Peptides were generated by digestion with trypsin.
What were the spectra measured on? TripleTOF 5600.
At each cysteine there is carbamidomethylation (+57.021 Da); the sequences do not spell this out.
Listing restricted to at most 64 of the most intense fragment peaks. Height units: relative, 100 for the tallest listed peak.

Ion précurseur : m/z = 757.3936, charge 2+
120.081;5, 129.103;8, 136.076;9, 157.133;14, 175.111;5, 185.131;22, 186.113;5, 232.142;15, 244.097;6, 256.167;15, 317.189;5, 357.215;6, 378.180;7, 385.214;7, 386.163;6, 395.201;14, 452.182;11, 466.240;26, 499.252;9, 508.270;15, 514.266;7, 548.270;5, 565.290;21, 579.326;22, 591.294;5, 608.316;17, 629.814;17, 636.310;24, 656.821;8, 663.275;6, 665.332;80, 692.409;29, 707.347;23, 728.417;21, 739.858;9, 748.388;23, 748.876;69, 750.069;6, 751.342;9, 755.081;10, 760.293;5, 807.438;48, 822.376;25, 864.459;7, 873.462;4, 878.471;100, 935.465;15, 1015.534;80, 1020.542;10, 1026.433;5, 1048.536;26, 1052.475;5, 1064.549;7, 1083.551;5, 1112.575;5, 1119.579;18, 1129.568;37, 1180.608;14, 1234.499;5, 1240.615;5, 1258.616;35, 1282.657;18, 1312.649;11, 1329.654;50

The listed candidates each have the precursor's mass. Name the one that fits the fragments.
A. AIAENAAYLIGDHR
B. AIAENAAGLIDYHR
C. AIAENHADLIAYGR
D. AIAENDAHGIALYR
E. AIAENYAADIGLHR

It is C, AIAENHADLIAYGR. For the b and y ions, the match counts are 13 for A, 13 for B, 26 for C, 14 for D and 12 for E.

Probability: 99%
Interpreted peaks: 136.076 = immonium Y, 157.133 = a2, 185.131 = b2, 232.142 = y2, 256.167 = b3, 357.215 = a4, 378.180 = y3-NH3, 385.214 = b4, 395.201 = y3, 466.240 = y4, 499.252 = b5, 508.270 = y9++, 565.290 = y10++, 579.326 = y5, 608.316 = a6, 629.814 = y11++, 636.310 = b6, 656.821 = y12-NH3++, 665.332 = y12++, 692.409 = y6, 707.347 = b7, 748.388 = precursor-H2O++, 748.876 = precursor-NH3++, 807.438 = y7, 822.376 = b8, 878.471 = y8, 935.465 = b9, 1015.534 = y9, 1020.542 = a10, 1048.536 = b10, 1119.579 = b11, 1129.568 = y10, 1240.615 = y11-H2O, 1258.616 = y11, 1282.657 = b12, 1329.654 = y12